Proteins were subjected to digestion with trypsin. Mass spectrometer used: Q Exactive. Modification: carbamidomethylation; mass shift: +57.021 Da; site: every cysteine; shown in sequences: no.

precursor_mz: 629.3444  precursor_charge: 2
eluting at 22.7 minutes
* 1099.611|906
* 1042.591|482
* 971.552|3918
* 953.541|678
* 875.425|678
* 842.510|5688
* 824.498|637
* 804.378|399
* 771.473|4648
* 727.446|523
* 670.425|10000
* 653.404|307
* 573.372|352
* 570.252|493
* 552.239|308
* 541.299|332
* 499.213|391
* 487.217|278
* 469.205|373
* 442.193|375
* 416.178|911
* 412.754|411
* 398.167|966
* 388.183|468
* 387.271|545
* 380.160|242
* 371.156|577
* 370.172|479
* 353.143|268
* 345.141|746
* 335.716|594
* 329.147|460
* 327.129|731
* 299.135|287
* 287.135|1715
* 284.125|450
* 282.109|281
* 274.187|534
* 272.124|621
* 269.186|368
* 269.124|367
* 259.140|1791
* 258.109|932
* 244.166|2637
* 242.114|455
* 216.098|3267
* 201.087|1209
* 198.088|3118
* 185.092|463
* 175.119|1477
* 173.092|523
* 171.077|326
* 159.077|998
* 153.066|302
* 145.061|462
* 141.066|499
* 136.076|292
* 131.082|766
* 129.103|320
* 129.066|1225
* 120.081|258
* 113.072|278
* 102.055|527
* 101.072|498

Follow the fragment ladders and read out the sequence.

The uncharged mass of the precursor at m/z 629.3444 (2+) is 1256.674 Da.

y ions, from the C-terminus, starting at water plus a proton (19.018):
y1 175.119: +156.101 = R
y2 274.187: +99.068 = V
y3 387.271: +113.084 = L/I
y5 573.372: +186.101 = a gap, perhaps S + V
y6 670.425: +97.053 = P
y7 771.473: +101.048 = T
y8 842.510: +71.037 = A
y9 971.552: +129.042 = E
y10 1042.591: +71.039 = A
y11 1099.611: +57.020 = G
What is left from the last y ion to MH+: 158.07 = a gap, perhaps A + S, or G + T

b series read N-terminus first; origin at a proton (1.007):
b2 159.077: +158.070 = a gap, perhaps A + S, or G + T
b3 216.098: +57.021 = G
b4 287.135: +71.037 = A
b5 416.178: +129.043 = E
b6 487.217: +71.039 = A

These steps get as far as {158.070}GAEATP{186.101}LVR, leaving the gaps open. Leu and Ile weigh the same, so both are written L.

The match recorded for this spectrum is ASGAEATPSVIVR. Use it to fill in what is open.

The gap of 158.070 is AS, calculated 158.069.
The gap of 186.101 is SV, calculated 186.100.
Calculated mass 1256.672 Da; observed 1256.674 Da.

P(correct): 99%
Fragment annotation:
101.072 int. GA-CO
102.055 immonium E
129.066 int. GA
131.082 a2
141.066 b2-H2O
145.061 int. SG
159.077 b2
173.092 int. AT
175.119 y1
185.092 int. PS
198.088 b3-H2O
201.087 int. AE
216.098 b3
258.109 int. GAE
259.140 a4
269.124 b4-H2O
272.124 int. AEA
274.187 y2
287.135 b4
329.147 int. GAEA
335.716 y6 2+
345.141 int. SGAE
387.271 y3
388.183 a5
398.167 b5-H2O
412.754 y8-H2O 2+
416.178 b5
469.205 b6-H2O
487.217 b6
541.299 y11-H2O 2+
570.252 b7-H2O
573.372 y5
653.404 y6-NH3
670.425 y6
771.473 y7
824.498 y8-H2O
842.510 y8
953.541 y9-H2O
971.552 y9
1042.591 y10
1099.611 y11